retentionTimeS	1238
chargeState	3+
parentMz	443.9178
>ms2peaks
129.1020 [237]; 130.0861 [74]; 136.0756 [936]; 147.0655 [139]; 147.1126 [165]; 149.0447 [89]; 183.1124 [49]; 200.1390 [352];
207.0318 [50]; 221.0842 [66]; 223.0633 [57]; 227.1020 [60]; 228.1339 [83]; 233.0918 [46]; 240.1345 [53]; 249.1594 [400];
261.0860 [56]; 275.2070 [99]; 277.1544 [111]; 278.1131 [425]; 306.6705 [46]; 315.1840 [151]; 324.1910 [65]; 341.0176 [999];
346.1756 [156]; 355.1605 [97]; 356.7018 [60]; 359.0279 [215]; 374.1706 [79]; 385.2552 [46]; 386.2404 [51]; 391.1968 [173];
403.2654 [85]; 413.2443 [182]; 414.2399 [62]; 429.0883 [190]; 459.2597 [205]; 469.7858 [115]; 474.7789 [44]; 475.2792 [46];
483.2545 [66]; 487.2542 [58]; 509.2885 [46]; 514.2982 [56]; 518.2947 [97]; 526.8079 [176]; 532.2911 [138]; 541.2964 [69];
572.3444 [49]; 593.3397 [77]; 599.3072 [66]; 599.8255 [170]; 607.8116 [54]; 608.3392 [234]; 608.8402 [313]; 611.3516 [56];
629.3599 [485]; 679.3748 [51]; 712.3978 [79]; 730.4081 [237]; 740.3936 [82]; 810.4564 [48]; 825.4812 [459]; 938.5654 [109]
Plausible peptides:
* IYN[Ammonia-loss]ILTPEQKK, more likely than not
Neutral mass: 1328.732 Da
Marked peaks:
* 129.1020 = y1-H2O
* 130.0861 = y1-NH3
* 136.0756 = Imm-Y
* 147.1126 = y1
* 227.1020 = PE internal
* 233.0918 = YN[Ammonia-loss]-CO internal
* 249.1594 = a2
* 261.0860 = YN[Ammonia-loss] internal
* 275.2070 = y2
* 277.1544 = b2
* 306.6705 = y5-NH3 2+
* 315.1840 = y5 2+
* 324.1910 = N[Ammonia-loss]IL internal
* 346.1756 = a3
* 355.1605 = PEQ internal
* 356.7018 = y6-H2O 2+
* 374.1706 = b3
* 385.2552 = y3-H2O
* 386.2404 = y3-NH3
* 403.2654 = y3
* 413.2443 = y7-H2O 2+
* 459.2597 = a4
* 469.7858 = y8-H2O 2+
* 483.2545 = PEQK internal
* 487.2542 = b4
* 514.2982 = y4-H2O
* 518.2947 = y9-H2O 2+
* 599.8255 = y10-H2O 2+
* 611.3516 = y5-H2O
* 629.3599 = y5
* 712.3978 = y6-H2O
* 730.4081 = y6
* 825.4812 = y7-H2O
* 938.5654 = y8-H2O

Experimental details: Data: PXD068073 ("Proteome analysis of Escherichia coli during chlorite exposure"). Derived from Escherichia coli. Enzymatic digestion was performed using trypsin. The mass spectrometer was Orbitrap Astral.